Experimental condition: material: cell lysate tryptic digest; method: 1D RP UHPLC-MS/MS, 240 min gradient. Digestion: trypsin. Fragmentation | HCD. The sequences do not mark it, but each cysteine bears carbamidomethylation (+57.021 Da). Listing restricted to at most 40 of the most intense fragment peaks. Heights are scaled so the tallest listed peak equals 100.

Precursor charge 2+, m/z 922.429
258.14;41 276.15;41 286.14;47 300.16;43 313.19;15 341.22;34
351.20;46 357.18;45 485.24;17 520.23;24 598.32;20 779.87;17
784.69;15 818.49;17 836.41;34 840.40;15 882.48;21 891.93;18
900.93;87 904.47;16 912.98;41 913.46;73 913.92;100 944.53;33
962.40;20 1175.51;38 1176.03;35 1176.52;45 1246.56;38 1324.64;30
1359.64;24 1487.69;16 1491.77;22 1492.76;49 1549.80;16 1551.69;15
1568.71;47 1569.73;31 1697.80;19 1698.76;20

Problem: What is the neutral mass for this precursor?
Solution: 1842.843 Da, from (m/z − 1.00728) × 2.

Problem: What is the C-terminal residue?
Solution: K (lysine).

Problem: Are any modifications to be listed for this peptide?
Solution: Yes. The peptide carries the following: carbamylation on the N-terminus.

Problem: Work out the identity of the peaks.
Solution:
- 276.15: y2
- 520.23: y4
- 962.40: y8
- 1175.51: y10
- 1246.56: y11
- 1359.64: y12
- 1487.69: y13
- 779.87: y14(2+)
- 836.41: y15(2+)
- 286.14: b2
- 357.18: b3
- 485.24: b4
- 598.32: b5
- 882.48: b8
- 1324.64: b12
- 1568.71: b14
- 1551.69: b14-17
- 258.14: a2
- 913.92: precursor-17(2+)
- 313.19: internal LAQ
- 1176.52: y10 M+1

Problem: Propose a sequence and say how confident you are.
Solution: (carb)-ELAQIAGRPTEDEDEK
ID confidence: highly likely, 90%

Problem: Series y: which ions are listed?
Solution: y2, y4, y8, y10, y11, y12, y13, y14 and y15.

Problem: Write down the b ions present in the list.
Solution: b2, b3, b4, b5, b8, b12 and b14.